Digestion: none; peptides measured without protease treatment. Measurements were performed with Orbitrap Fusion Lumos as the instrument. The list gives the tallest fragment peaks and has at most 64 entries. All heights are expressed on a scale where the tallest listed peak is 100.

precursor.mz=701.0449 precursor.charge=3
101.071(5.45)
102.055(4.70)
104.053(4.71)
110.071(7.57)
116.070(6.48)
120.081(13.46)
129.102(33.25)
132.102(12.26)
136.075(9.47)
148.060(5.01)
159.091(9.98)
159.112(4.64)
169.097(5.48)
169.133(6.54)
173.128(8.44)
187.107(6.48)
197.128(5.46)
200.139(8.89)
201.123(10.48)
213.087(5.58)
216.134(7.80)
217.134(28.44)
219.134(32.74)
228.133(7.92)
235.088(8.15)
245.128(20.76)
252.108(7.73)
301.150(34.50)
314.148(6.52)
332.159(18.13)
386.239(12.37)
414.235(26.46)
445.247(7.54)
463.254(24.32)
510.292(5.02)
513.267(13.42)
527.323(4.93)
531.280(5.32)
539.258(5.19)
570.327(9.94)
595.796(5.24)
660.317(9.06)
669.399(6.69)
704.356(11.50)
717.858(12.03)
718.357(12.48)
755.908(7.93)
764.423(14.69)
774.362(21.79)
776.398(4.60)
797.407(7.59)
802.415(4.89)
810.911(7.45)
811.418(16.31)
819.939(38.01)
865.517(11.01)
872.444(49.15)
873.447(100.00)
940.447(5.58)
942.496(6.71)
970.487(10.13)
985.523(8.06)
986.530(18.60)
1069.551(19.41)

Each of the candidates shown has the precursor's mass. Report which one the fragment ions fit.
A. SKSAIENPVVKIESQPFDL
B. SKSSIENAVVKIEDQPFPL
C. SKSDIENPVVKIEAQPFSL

C, i.e. SKSDIENPVVKIEAQPFSL.

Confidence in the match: near certain, 99%
Annotated peaks:
819.939 b15(2+)
219.134 y2
463.254 y4
774.362 b7
1069.551 b10
332.159 internal-PFS
811.418 b15-NH3(2+)
120.081 immonium F
513.267 b5-H2O
132.102 y1
201.123 y2-H2O
970.487 b9
660.317 b6
985.523 b18(2+)
755.908 b14(2+)
216.134 b2
445.247 y4-H2O
314.148 internal-PFS-H2O
101.071 immonium Q
531.280 b5
102.055 immonium E